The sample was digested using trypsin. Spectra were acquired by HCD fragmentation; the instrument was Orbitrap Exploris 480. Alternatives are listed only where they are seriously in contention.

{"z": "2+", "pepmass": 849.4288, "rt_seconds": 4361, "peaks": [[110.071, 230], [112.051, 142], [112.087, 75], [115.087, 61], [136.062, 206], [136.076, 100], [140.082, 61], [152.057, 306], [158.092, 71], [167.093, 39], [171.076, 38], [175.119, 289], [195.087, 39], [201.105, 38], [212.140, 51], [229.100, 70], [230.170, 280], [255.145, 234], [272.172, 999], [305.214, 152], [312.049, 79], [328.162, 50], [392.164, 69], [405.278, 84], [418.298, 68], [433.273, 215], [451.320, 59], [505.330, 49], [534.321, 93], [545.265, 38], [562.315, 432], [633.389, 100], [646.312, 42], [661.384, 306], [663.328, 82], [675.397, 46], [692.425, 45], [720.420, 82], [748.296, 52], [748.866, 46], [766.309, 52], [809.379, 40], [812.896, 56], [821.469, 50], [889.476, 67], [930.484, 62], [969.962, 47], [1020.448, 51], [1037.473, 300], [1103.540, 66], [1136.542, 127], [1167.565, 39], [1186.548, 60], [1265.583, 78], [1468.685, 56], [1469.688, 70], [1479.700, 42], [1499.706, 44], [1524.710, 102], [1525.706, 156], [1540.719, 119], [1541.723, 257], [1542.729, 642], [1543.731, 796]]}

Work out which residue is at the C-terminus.
It is arginine (R).

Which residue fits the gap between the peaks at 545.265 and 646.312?
The difference is 101.047, which corresponds to threonine (T), residue mass 101.048.

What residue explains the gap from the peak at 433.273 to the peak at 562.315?
Taking the difference yields 129.042, in agreement with glutamate (E), residue mass 129.043.

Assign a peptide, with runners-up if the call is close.
  (tmtpro)-QEVPMYTGSEPR (99%)

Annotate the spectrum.
imm(R-NH3) = 112.087, imm(Y) = 136.076, y1-NH3 = 158.092, y1 = 175.119, PM-CO internal = 201.105, PM internal = 229.100, y2-NH3 = 255.145, y2 = 272.172, whole tag = 305.214, PMY internal = 392.164, a1 = 405.278, b1 = 433.273, a2 = 534.321, y5 = 545.265, b2 = 562.315, a3 = 633.389, y6 = 646.312, b3 = 661.384, y7 = 809.379, b5 = 889.476, y9-NH3 = 1020.448, y9 = 1037.473, y10 = 1136.542, y11 = 1265.583

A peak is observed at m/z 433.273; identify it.
m/z: 433.273 | Ion: b1 | Description: the first residue (Q), charge 1+

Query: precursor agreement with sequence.
Theoretical m/z 849.4280; mass error +0.9 ppm.